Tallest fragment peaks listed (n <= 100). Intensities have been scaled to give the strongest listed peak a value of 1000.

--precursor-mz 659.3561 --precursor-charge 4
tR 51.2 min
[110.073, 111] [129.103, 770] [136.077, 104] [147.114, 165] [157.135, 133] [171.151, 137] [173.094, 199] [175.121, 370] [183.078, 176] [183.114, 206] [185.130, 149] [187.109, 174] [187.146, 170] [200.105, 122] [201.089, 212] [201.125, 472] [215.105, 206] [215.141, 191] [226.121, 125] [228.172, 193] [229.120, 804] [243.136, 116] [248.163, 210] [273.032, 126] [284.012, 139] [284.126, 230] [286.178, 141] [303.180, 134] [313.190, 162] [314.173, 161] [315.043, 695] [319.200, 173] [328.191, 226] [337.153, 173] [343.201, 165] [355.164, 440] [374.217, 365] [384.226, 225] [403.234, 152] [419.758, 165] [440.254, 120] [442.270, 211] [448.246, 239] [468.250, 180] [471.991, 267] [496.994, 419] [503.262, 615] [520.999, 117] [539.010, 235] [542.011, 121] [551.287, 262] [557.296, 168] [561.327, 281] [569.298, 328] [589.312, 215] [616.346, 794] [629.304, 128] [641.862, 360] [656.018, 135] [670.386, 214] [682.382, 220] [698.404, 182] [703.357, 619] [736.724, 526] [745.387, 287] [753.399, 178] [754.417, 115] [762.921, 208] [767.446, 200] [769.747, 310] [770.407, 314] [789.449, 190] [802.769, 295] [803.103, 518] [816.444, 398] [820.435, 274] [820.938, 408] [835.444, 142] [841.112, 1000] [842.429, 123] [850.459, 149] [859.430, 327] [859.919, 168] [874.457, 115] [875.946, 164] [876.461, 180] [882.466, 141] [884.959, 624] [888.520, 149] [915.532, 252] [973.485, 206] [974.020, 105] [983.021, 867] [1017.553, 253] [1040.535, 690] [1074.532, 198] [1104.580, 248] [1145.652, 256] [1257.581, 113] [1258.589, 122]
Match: IDVVKDPVEDELHKEVEVIEATK, 99%
Chemical formula: C116H192N28O41 | Monoisotopic mass: 2633.3800 Da | Error: +5.8 ppm | Explained intensity: 48% | Cleavages seen: 21 of 22 | Protein match: Tektin-2 (TEKT2, Q9UIF3) | Organism: Homo sapiens | Stretches of unproven order: E17-V18
Peak assignments:
mz,ion
110.073,imm H
129.103,y1-H2O
147.114,y1
201.125,a2
229.120,b2
248.163,y2
314.173,int(DVV)
319.200,y3
328.191,b3
343.201,int(VKD)
384.226,b7 2+
440.254,int(VKDP)
442.270,int(DVVK)
448.246,y4
561.327,y5
641.862,y11 2+
670.386,b6
698.404,y12 2+
736.724,y19 3+
745.387,b13 2+
754.417,y13-NH3 2+
762.921,y13 2+
767.446,b7
769.747,y20 3+
789.449,y7
802.769,y21 3+
803.103,y21 3+ iso1
820.435,y14 2+
820.938,y14 2+ iso1
841.112,y22 3+
875.946,y15-H2O 2+
884.959,y15 2+
888.520,y8
974.020,y17-H2O 2+
983.021,y17 2+
1017.553,y9
1040.535,y18 2+
1104.580,y19 2+
1145.652,y10

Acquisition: The biological source of the sample is Homo sapiens. Ions fragmented via HCD.